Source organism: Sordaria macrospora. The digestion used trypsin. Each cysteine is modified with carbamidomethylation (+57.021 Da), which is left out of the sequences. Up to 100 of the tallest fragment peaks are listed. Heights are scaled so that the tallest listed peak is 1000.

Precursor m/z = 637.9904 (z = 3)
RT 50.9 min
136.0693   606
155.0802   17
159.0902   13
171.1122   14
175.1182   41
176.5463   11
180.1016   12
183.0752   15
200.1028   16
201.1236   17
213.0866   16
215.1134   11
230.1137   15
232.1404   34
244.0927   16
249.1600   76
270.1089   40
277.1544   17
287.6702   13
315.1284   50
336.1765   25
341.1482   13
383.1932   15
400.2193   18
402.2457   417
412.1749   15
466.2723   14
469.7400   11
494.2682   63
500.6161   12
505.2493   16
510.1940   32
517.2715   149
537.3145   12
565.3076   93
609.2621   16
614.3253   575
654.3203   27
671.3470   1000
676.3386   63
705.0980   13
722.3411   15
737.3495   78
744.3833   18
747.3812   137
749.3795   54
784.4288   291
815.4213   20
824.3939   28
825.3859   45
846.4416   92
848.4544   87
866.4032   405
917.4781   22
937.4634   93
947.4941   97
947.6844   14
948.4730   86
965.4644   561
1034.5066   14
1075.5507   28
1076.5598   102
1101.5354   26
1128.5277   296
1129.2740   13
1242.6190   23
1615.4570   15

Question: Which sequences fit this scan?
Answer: SGVIHAGDEVYLGPDGLGR - 0.99

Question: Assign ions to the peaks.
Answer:
- internal GP, 155.0802
- internal LG, 171.1122
- y1, 175.1182
- internal PD, 213.0866
- y2-NH3, 215.1134
- y2, 232.1404
- internal AGD, 244.0927
- internal YL-CO, 249.1600
- internal GPD, 270.1089
- internal YL, 277.1544
- y7²⁺, 336.1765
- internal LGPD, 383.1932
- y4, 402.2457
- a5, 466.2723
- b5, 494.2682
- y5, 517.2715
- a6, 537.3145
- b6, 565.3076
- y6, 614.3253
- y7-NH3, 654.3203
- y7, 671.3470
- b8, 737.3495
- y8, 784.4288
- b9, 866.4032
- y9, 947.4941
- b10, 965.4644
- b11, 1128.5277

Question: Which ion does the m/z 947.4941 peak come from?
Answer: What appears at m/z 947.4941 is y9, namely the last 9 residues (YLGPDGLGR), charge 1+.